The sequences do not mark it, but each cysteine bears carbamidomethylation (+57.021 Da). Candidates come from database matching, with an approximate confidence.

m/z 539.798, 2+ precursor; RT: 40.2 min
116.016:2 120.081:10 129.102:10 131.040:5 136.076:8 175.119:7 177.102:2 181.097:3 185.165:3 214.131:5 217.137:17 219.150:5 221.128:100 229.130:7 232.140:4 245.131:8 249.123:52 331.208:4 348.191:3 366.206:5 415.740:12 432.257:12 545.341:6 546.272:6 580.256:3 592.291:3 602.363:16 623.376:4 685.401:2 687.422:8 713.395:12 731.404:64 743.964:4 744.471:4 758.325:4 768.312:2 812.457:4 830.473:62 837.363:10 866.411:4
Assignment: TFVQ(+0.98)GLTVGR
Match confidence: 0.99
Other contenders: none
Backbone bonds with an ion: 8 of 9
Precursor neutral mass: 1077.581 Da
Assigned peaks:
175.119 y1
232.140 y2
331.208 y3
432.257 y4
545.341 y5
602.363 y6
731.404 y7
366.206 y7++
830.473 y8
415.740 y8++
249.123 b2
348.191 b3
214.131 y2-H2O
713.395 y7-H2O
812.457 y8-H2O
221.128 a2
120.081 immonium F

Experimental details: The origin of the sample is Homo sapiens. The digesting enzyme was trypsin. How were the ions fragmented? By HCD.